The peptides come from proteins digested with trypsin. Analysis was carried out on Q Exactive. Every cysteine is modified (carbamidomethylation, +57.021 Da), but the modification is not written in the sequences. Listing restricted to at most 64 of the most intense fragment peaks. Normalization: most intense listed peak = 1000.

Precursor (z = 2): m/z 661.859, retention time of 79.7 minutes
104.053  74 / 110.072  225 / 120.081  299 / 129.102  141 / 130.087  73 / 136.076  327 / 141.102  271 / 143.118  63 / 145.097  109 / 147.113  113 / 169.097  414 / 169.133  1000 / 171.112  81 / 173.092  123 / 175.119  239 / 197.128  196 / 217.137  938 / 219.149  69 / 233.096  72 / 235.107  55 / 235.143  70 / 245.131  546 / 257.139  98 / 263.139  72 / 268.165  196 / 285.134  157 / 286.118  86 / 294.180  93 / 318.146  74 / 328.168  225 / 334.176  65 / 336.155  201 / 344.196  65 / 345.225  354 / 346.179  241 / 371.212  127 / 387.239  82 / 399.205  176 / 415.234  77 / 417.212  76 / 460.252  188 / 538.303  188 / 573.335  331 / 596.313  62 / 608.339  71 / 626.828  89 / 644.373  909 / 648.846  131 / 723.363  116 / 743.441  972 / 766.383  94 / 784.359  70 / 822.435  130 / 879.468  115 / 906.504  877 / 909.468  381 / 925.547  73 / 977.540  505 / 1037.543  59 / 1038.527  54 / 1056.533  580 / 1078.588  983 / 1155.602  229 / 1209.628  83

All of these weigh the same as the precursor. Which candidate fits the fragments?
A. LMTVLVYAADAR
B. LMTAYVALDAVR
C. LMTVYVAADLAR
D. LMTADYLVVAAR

Selected: B, LMTAYVALDAVR.

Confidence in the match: 99%
Peaks accounted for: y1 (175.12) | y3 (345.23) | y4 (460.25) | y5 (573.34) | y6 (644.37) | y7 (743.44) | y8 (906.50) | y9 (977.54) | y10 (1078.59) | y11 (1209.63) | b2 (245.13) | b3 (346.18) | b4 (417.21) | y11-H2O++ (596.31) | b3-H2O (328.17) | b4-H2O (399.21) | a2 (217.14) | int VA-CO (143.12) | int TA-CO (145.10) | int VA (171.11) | int TA (173.09) | int MT (233.10) | int AY (235.11) | int YV-CO (235.14) | int YV (263.14) | int TAY-H2O (318.15) | int AYV (334.18) | int TAY (336.16) | Imm-M (104.05) | Imm-Y (136.08)
Probably co-isolated: APVFSVDNFTVK [z=2] - y1 (147.11) | b2 (169.10) | b3 (268.17) | b4 (415.23) | y5 (608.34) | y6 (723.36) | y7 (822.44) | y8 (909.47) | y9 (1056.53) | y10 (1155.60)